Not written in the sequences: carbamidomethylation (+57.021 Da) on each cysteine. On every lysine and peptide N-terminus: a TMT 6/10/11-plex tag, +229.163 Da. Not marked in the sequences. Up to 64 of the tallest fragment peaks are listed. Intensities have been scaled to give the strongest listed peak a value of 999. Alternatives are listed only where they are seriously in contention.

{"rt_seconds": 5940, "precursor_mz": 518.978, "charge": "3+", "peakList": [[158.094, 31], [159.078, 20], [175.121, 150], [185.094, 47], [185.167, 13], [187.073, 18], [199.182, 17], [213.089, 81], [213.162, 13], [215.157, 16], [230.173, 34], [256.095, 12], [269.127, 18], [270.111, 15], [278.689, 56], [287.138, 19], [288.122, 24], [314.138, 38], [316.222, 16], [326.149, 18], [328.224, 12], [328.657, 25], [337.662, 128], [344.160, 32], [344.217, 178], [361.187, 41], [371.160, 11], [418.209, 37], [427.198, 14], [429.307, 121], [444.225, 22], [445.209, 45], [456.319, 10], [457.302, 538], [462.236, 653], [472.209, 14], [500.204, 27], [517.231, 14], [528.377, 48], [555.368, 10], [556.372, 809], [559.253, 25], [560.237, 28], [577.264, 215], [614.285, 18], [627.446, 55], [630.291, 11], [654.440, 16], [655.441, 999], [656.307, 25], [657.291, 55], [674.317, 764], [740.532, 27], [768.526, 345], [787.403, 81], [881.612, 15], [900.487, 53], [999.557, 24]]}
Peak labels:
* 175.121 = y1
* 361.187 = y3
* 462.236 = y4
* 577.264 = y5
* 674.317 = y6
* 337.662 = y6^2
* 787.403 = y7
* 900.487 = y8
* 999.557 = y9
* 344.217 = b1
* 457.302 = b2
* 556.372 = b3
* 655.441 = b4
* 768.526 = b5
* 881.612 = b6
* 158.094 = y1-NH3
* 287.138 = y2-NH3
* 344.160 = y3-NH3
* 444.225 = y4-H2O
* 445.209 = y4-NH3
* 559.253 = y5-H2O
* 560.237 = y5-NH3
* 656.307 = y6-H2O
* 657.291 = y6-NH3
* 328.657 = y6-H2O^2
* 316.222 = a1
* 429.307 = a2
* 528.377 = a3
* 627.446 = a4
* 740.532 = a5
* 159.078 = internal TG
* 185.094 = internal PD-CO
* 185.167 = internal IV-CO
* 187.073 = internal GE
* 213.089 = internal PD
* 213.162 = internal IV
* 270.111 = internal TGE-H2O
* 288.122 = internal TGE
* 314.138 = internal PDT
* 371.160 = internal PDTG
* 500.204 = internal PDTGE
* 230.173 = tag ion
Peptide: NIVVLLPDTGER
Confidence in the match: 0.99
Bond coverage: 10 of 11 | Protein: cysteine synthase (Dhaf_1149, B8G0Z3) | Position in protein: 290-301

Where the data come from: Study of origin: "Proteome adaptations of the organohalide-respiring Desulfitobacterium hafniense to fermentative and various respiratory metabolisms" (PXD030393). Taxonomy: Desulfitobacterium hafniense DCB-2. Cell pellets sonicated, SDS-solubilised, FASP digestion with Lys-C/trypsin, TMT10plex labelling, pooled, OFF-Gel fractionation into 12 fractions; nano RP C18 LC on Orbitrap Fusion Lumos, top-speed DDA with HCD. Sample conditions: strain: DCB-2; material: cells; extract: OFF-Gel peptide fraction; fraction: 02. Digestion was done with trypsin. The peptide ions were fragmented by HCD; the mass spectrometer was Orbitrap Fusion Lumos.